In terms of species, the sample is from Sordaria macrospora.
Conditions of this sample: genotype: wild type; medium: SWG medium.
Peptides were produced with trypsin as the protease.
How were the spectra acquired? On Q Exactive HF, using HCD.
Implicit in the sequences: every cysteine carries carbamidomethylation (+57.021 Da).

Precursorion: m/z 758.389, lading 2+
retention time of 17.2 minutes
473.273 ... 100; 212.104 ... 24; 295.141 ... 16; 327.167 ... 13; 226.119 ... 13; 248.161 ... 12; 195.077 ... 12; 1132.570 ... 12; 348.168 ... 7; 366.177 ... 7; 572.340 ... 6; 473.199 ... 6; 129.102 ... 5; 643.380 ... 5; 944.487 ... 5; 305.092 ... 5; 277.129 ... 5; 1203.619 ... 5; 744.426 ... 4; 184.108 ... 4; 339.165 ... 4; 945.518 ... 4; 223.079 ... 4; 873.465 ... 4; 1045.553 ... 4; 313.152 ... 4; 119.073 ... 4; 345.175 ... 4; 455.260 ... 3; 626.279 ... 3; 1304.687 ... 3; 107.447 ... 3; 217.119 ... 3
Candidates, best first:
- NPTASTAETAVPQTK (0.99)
Chemical formula: C63H106N18O25
Calculated monoisotopic mass: 1514.7577 Da
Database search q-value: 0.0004
From protein: Uncharacterized protein (SMACR_05460, A0A8S8ZPS1)
Explained peaks: 129.10 is y1-H2O; 184.11 is a2; 195.08 is b2-NH3; 212.10 is b2; 226.12 is int(PQ); 248.16 is y2; 295.14 is b3-H2O; 313.15 is b3; 327.17 is int(PQT); 366.18 is b4-H2O; 455.26 is y4-H2O; 473.27 is y4; 572.34 is y5; 626.28 is b7-NH3; 643.38 is y6; 744.43 is y7; 873.47 is y8; 1045.55 is y10; 1132.57 is y11; 1203.62 is y12; 1304.69 is y13